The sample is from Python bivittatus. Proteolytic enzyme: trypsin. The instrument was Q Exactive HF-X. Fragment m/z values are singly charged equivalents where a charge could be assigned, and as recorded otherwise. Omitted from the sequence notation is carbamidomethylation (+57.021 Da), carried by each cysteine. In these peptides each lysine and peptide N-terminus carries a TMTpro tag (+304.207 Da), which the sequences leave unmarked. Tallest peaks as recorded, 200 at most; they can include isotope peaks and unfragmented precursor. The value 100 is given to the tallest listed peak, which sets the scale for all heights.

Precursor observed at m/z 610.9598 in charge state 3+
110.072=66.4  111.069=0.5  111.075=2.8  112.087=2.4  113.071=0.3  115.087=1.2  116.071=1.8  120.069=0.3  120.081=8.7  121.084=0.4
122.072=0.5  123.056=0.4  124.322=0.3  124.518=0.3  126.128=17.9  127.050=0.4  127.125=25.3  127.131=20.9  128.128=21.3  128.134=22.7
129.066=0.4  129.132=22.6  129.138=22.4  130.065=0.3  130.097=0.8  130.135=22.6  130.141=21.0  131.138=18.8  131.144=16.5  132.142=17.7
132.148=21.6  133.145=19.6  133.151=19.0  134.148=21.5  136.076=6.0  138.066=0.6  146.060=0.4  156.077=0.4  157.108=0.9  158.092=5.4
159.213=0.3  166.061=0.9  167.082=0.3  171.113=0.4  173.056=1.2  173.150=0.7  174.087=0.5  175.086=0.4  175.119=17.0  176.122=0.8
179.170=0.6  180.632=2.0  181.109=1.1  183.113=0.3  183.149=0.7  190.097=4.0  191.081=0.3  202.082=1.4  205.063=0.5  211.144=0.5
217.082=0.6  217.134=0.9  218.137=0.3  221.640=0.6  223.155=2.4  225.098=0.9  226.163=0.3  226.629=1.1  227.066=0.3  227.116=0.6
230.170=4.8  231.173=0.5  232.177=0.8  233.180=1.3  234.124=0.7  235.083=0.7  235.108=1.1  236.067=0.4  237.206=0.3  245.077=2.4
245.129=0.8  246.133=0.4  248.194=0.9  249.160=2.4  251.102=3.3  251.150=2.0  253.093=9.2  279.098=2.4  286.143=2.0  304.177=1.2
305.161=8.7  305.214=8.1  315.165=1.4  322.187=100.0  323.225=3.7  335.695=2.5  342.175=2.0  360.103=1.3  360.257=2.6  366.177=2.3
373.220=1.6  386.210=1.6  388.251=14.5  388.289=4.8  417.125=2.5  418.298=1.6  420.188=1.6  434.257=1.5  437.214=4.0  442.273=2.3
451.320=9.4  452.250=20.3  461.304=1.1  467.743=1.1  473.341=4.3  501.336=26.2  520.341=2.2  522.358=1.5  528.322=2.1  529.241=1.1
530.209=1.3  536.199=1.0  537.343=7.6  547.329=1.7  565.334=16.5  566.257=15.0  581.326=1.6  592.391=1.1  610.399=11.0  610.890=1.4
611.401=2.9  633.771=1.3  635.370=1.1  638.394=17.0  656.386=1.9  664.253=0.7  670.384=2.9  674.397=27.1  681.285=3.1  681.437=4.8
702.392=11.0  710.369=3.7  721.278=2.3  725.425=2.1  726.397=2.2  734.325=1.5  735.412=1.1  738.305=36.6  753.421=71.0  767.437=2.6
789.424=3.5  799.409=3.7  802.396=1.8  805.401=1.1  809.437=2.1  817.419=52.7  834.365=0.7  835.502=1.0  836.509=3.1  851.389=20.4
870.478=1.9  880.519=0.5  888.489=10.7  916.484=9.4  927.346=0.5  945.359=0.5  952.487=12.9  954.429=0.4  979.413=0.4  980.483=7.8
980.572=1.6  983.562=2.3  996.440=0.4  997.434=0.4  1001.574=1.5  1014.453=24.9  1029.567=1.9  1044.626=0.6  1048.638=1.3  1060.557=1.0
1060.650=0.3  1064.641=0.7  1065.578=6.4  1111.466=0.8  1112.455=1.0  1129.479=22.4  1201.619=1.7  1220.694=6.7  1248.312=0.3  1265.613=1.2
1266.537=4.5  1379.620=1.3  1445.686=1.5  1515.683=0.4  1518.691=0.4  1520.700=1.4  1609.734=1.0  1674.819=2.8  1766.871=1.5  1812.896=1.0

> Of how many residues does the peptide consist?
Residue count: 12.

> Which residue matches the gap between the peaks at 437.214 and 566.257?
Observed 129.043, residue mass 129.043, matched to glutamate (E).

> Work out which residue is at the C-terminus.
Arginine, R.

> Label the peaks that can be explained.
- y1+ +R, 175.119
- y2+ +F, 322.187
- y3+ +D, 437.214
- y4+ +E, 566.257
- y5+ +D, 681.285
- y6+ +G, 738.305
- y7+ +I, 851.389
- y8+ +Y, 1014.453
- y9+ +D, 1129.479
- y10+ +H, 1266.537
- y10++, 633.771
- y11+ +L, 1379.620
- b1+ +M[+15.9949], 452.250
- b2+ +L, 565.334
- b3+ +H, 702.392
- b4+ +D, 817.419
- b5+ +Y, 980.483
- b8+ +IGD, 1265.613
- y1-H2O+, 157.108
- y1-NH3+, 158.092
- y2-H2O+, 304.177
- y2-NH3+, 305.161
- y3-NH3+, 420.188
- y5-NH3+, 664.253
- y6-NH3+, 721.278
- y7-NH3+, 834.365
- y8-H2O+, 996.440
- y8-NH3+, 997.434
- y9-H2O+, 1111.466
- y9-NH3+, 1112.455
- b2-CH4SO+, 501.336
- b3-CH4SO+, 638.394
- b4-CH4SO+, 753.421
- b4-H2O+, 799.409
- b5-CH4SO+, 916.484
- b6-CH4SO+, 1029.567
- b8-CH4SO+, 1201.619
- b10-CH4SO+, 1445.686
- a2+, 537.343
- a3+, 674.397
- a4+, 789.424
- a5+, 952.487
- internal IG, 171.113
- internal GD, 173.056
- internal DE-CO, 217.082
- internal LH-CO, 223.155
- internal HD-CO, 225.098
- internal DE-H2O, 227.066
- internal DE, 245.077
- internal DY-CO, 251.102
- internal LH, 251.150
- internal HD, 253.093
- internal DY, 279.098
- internal DED, 360.103
- internal LHD, 366.177
- internal GDED, 417.125
- internal LHDY, 529.241
- imm(H), 110.072
- imm(R-NH3), 112.087
- imm(F), 120.081
- imm(Y), 136.076
- cleaved tag, 305.214
- reporter ion, 126.128
- reporter ion, 127.125
- reporter ion, 127.131
- reporter ion, 128.128
- reporter ion, 128.134
- reporter ion, 129.132
- reporter ion, 129.138
- reporter ion, 130.135
- reporter ion, 130.141
- reporter ion, 131.138
- reporter ion, 131.144
- reporter ion, 132.142
- reporter ion, 132.148
- reporter ion, 133.145
- reporter ion, 133.151
- reporter ion, 134.148
- imm(H) M+1, 111.075
- imm(F) M+1, 121.084
- y1+ M+1, 176.122

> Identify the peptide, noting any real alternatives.
#1 M[+15.9949]LHDYIGDEDFR	0.99

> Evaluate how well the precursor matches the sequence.
By calculation the m/z is 610.9599, which means an error of -0.2 ppm.